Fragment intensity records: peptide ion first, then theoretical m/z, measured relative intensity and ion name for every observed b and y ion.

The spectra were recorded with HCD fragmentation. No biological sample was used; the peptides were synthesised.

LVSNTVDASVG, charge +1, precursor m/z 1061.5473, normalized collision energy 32
    mz: 213.160, int: 50 [b2+]
    mz: 262.140, int: 3 [y3+]
    mz: 414.235, int: 13 [b4+]
    mz: 515.282, int: 100 [b5+]
    mz: 614.351, int: 30 [b6+]
    mz: 648.320, int: 5 [y7+]
    mz: 729.378, int: 42 [b7+]
    mz: 800.415, int: 17 [b8+]
    mz: 887.447, int: 11 [b9+]

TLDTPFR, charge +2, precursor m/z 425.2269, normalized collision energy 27
    mz: 175.119, int: 3 [y1+]
    mz: 215.139, int: 18 [b2+]
    mz: 260.648, int: 1 [y4++]
    mz: 322.187, int: 1 [y2+]
    mz: 330.166, int: 4 [b3+]
    mz: 374.703, int: 1 [y6++]
    mz: 419.240, int: 14 [y3+]
    mz: 431.214, int: 1 [b4+]
    mz: 520.288, int: 33 [y4+]
    mz: 635.315, int: 100 [y5+]
    mz: 748.399, int: 6 [y6+]

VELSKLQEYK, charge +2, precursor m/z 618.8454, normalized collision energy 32
    mz: 147.113, int: 20 [y1+]
    mz: 229.118, int: 100 [b2+]
    mz: 310.176, int: 41 [y2+]
    mz: 342.202, int: 11 [b3+]
    mz: 404.732, int: 7 [y6++]
    mz: 429.234, int: 4 [b4+]
    mz: 439.219, int: 7 [y3+]
    mz: 448.248, int: 12 [y7++]
    mz: 464.261, int: 1 [b8++]
    mz: 504.790, int: 47 [y8++]
    mz: 557.329, int: 2 [b5+]
    mz: 567.277, int: 14 [y4+]
    mz: 569.311, int: 33 [y9++]
    mz: 670.413, int: 6 [b6+]
    mz: 680.361, int: 29 [y5+]
    mz: 798.472, int: 3 [b7+]
    mz: 808.456, int: 17 [y6+]
    mz: 895.488, int: 49 [y7+]
    mz: 927.515, int: 8 [b8+]
    mz: 1008.572, int: 46 [y8+]
    mz: 1090.578, int: 2 [b9+]
    mz: 1137.615, int: 9 [y9+]

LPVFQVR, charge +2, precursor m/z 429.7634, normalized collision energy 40
    mz: 175.119, int: 30 [y1+]
    mz: 211.144, int: 14 [b2+]
    mz: 274.187, int: 4 [y2+]
    mz: 373.221, int: 9 [y6++]
    mz: 402.246, int: 11 [y3+]
    mz: 549.314, int: 100 [y4+]
    mz: 648.383, int: 67 [y5+]
    mz: 745.436, int: 28 [y6+]

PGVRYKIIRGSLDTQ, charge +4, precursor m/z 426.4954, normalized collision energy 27
    mz: 147.076, int: 22 [y1+]
    mz: 155.081, int: 2 [b2+]
    mz: 205.629, int: 1 [b4++]
    mz: 248.124, int: 3 [y2+]
    mz: 254.150, int: 1 [b3+]
    mz: 287.161, int: 1 [b5++]
    mz: 351.208, int: 8 [b6++]
    mz: 361.898, int: 1 [b9+++]
    mz: 407.750, int: 7 [b7++]
    mz: 409.916, int: 6 [b11+++]
    mz: 410.251, int: 5 [b4+]
    mz: 447.610, int: 14 [b12+++]
    mz: 464.292, int: 2 [b8++]
    mz: 485.953, int: 100 [b13+++]
    mz: 519.635, int: 24 [b14+++]
    mz: 542.343, int: 1 [b9++]
    mz: 570.854, int: 1 [b10++]
    mz: 573.314, int: 1 [b5+]
    mz: 614.370, int: 4 [b11++]
    mz: 670.912, int: 9 [b12++]
    mz: 701.409, int: 3 [b6+]
    mz: 728.425, int: 60 [b13++]
    mz: 778.949, int: 2 [b14++]
    mz: 814.493, int: 1 [b7+]

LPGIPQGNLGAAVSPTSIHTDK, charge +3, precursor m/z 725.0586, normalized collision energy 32
    mz: 147.113, int: 7 [y1+]
    mz: 211.144, int: 6 [b2+]
    mz: 262.140, int: 4 [y2+]
    mz: 268.166, int: 31 [b3+]
    mz: 363.187, int: 13 [y3+]
    mz: 381.250, int: 24 [b4+]
    mz: 401.209, int: 3 [y7++]
    mz: 449.735, int: 53 [y8++]
    mz: 478.302, int: 1 [b5+]
    mz: 493.251, int: 36 [y9++]
    mz: 500.246, int: 41 [y4+]
    mz: 542.785, int: 3 [y10++]
    mz: 578.304, int: 2 [y11++]
    mz: 606.361, int: 5 [b6+]
    mz: 613.330, int: 9 [y5+]
    mz: 642.333, int: 1 [y13++]
    mz: 663.382, int: 3 [b7+]
    mz: 700.362, int: 19 [y6+]
    mz: 777.425, int: 33 [b8+]
    mz: 784.407, int: 3 [y16++]
    mz: 801.410, int: 21 [y7+]
    mz: 890.509, int: 8 [b9+]
    mz: 896.963, int: 17 [y18++]
    mz: 898.463, int: 100 [y8+]
    mz: 947.531, int: 45 [b10+]
    mz: 985.495, int: 95 [y9+]
    mz: 1018.568, int: 38 [b11+]
    mz: 1030.542, int: 1 [y21++]
    mz: 1084.563, int: 24 [y10+]
    mz: 1089.605, int: 50 [b12+]
    mz: 1155.600, int: 12 [y11+]
    mz: 1188.674, int: 5 [b13+]
    mz: 1226.638, int: 4 [y12+]
    mz: 1275.706, int: 2 [b14+]
    mz: 1283.659, int: 7 [y13+]
    mz: 1396.743, int: 1 [y14+]
    mz: 1567.807, int: 1 [y16+]

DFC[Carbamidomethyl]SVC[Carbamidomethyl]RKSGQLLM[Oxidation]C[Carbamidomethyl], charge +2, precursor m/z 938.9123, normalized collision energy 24
    mz: 179.048, int: 17 [y1+]
    mz: 326.084, int: 59 [y2+]
    mz: 439.168, int: 24 [y3+]
    mz: 552.252, int: 13 [y4+]
    mz: 719.832, int: 15 [b12++]
    mz: 727.849, int: 13 [y12++]
    mz: 737.332, int: 9 [y6+]
    mz: 776.374, int: 34 [b13++]
    mz: 807.865, int: 12 [y13++]
    mz: 824.364, int: 10 [y7+]
    mz: 849.892, int: 100 [b14++]
    mz: 881.399, int: 77 [y14++]
    mz: 925.365, int: 11 [b7+]
    mz: 1053.460, int: 28 [b8+]
    mz: 1140.492, int: 15 [b9+]
    mz: 1268.591, int: 8 [y10+]
    mz: 1325.573, int: 11 [b11+]
    mz: 1438.657, int: 20 [b12+]
    mz: 1551.741, int: 25 [b13+]